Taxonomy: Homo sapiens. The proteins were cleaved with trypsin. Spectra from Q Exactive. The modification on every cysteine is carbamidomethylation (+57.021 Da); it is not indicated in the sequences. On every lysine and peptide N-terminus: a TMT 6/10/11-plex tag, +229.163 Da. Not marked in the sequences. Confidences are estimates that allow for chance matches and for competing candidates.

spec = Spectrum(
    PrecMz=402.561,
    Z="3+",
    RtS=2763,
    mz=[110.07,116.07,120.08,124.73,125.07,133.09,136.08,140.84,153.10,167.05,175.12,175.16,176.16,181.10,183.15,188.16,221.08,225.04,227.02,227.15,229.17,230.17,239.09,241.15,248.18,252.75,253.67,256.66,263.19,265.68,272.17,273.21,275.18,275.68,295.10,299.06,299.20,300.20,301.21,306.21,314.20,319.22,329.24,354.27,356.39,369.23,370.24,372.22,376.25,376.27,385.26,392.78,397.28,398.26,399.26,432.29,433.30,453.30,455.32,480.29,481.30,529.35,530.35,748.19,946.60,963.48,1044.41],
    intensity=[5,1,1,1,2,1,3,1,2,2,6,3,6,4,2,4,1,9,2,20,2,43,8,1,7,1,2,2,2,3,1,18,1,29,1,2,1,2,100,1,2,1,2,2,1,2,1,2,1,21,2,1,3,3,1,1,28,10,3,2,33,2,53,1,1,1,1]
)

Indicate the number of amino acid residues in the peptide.
Number of residues: 7.

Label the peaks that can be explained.
y(1)	376.27
y(2)	433.30
y(3)	530.35
y(3)++	265.68
y(4)++	314.20
b(1)	301.21
b(2)	398.26
b(3)-H3PO4	481.30
a(1)	273.21
cleaved tag	230.17

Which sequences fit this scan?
{"APT(+79.97)PPGK": 0.99}

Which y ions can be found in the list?
y1, y2, y3 and y4.

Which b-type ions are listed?
b1 and b2.

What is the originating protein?
Doublesex- and mab-3-related transcription factor C2 (DMRTC2, Q8IXT2), residues 143 to 149 (other genes whose proteins hold it: 2).